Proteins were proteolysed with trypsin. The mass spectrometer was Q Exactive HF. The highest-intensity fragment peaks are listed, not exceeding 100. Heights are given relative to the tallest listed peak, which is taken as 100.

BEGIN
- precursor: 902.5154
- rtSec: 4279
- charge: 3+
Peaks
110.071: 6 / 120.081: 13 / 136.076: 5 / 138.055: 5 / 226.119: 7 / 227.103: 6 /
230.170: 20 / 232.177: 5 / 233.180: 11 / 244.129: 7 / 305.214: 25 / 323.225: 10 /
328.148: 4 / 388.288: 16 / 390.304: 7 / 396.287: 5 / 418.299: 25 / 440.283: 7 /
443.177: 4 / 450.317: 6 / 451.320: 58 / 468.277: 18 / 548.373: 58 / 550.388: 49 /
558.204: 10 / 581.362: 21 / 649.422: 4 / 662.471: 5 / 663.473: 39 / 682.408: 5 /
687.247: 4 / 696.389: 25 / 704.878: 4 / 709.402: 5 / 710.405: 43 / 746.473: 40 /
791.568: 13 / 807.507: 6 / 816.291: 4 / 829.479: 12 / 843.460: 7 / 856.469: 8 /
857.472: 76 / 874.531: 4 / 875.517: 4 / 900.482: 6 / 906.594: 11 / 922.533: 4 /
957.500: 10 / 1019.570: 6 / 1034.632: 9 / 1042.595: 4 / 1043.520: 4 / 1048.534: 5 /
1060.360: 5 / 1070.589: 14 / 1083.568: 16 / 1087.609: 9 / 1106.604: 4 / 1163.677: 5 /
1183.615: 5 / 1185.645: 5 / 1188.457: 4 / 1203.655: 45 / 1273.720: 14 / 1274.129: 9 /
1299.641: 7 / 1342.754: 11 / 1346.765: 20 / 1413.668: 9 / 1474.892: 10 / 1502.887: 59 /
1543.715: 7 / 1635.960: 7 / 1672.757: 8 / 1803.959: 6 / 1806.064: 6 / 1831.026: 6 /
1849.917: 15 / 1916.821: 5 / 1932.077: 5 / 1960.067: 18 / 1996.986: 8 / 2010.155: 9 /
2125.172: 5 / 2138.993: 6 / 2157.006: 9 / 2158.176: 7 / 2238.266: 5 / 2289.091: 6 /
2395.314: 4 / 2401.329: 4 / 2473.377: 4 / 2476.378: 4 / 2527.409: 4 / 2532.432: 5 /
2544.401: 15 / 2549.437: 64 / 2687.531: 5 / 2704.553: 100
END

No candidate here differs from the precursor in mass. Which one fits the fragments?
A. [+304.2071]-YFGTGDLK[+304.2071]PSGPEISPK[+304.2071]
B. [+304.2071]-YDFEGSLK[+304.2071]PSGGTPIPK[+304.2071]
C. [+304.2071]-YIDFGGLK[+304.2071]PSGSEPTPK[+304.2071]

Option C: [+304.2071]-YIDFGGLK[+304.2071]PSGSEPTPK[+304.2071].

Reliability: very high, 99%
Ions assigned: 120.081 [F immonium], 136.076 [Y immonium], 305.214 [tag ion], 328.148 [int. EPT], 440.283 [a1], 451.320 [y1], 468.277 [b1], 548.373 [y2], 581.362 [b2], 649.422 [y3], 696.389 [b3], 746.473 [y4], 843.460 [b4], 875.517 [y5], 900.482 [b5], 957.500 [b6], 1019.570 [y7], 1042.595 [a7], 1070.589 [b7], 1106.604 [y8], 1185.645 [y9-H2O], 1203.655 [y9], 1474.892 [a8], 1502.887 [b8], 1635.960 [y10], 1806.064 [y12], 1831.026 [b12], 1932.077 [a13], 1960.067 [b13], 2010.155 [y14], 2125.172 [y15], 2158.176 [b15], 2238.266 [y16]